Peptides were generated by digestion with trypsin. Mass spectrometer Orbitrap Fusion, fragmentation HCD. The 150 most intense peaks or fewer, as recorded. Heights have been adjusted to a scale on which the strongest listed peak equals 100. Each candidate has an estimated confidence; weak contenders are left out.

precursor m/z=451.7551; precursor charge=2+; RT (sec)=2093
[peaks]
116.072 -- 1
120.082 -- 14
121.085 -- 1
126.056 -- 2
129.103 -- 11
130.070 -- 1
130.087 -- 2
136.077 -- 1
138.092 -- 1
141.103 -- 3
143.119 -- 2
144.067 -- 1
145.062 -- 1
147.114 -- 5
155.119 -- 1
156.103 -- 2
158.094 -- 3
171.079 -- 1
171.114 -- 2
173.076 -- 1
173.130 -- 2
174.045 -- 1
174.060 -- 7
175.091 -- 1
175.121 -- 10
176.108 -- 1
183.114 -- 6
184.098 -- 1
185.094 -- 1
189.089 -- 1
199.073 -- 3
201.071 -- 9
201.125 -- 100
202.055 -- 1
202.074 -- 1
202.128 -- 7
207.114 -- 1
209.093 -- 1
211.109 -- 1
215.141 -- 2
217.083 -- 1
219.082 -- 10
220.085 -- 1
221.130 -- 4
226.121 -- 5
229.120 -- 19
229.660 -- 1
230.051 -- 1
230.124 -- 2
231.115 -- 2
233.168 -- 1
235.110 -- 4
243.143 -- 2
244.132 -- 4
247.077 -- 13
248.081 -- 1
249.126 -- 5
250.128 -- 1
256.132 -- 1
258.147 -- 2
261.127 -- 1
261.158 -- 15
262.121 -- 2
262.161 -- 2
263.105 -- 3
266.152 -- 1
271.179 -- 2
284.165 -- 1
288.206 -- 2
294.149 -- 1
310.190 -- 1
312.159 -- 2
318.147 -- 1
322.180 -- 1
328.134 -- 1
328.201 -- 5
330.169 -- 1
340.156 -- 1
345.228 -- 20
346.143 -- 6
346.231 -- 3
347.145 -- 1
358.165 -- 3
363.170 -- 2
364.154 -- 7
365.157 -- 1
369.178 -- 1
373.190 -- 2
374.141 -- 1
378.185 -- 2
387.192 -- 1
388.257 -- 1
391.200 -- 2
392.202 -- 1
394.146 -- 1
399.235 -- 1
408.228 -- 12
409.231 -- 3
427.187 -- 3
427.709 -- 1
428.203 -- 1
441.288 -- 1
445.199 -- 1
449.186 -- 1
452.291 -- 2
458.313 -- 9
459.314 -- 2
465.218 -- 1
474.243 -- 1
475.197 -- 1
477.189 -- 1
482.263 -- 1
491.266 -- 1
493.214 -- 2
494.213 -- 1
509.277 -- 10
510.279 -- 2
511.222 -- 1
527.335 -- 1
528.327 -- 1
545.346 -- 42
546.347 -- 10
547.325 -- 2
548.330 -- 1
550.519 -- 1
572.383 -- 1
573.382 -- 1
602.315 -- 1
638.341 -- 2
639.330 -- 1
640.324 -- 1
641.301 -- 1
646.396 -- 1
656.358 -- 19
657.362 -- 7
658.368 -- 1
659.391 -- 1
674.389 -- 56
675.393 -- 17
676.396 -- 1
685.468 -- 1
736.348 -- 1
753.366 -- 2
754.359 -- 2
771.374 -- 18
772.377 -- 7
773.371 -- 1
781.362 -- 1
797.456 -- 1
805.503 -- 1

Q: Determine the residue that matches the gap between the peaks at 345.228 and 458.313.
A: With a residue mass of 113.084, leucine or isoleucine (L/I) matches the gap of 113.085.

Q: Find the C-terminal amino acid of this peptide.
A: Arginine, symbol R.

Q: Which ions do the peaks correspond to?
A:
y1 175.121
y3 345.228
y4 458.313
y4^2 229.660
y5 545.346
y6 674.389
b2 229.120
b3 358.165
b4 445.199
y1-17 158.094
y3-17 328.201
y4-17 441.288
y5-18 527.335
b2-18 211.109
b3-18 340.156
b4-18 427.187
a2 201.125
a3 330.169
internal-AV-28 143.119
internal-AV 171.114
internal-ES-28 189.089
internal-ES-18 199.073
internal-ES 217.083
a2 isotope 202.128
b2 isotope 230.124
y3 isotope 346.231
y4 isotope 459.314
y5 isotope 546.347
y6 isotope 675.393
y6 2nd isotope 676.396

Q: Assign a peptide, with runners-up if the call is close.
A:
1. LDESLAVR, 0.98

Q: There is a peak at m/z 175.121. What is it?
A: m/z 175.121 is due to y1, that is, the last residue (R), charge 1+.

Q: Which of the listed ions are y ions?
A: y1, y3, y4, y5 and y6.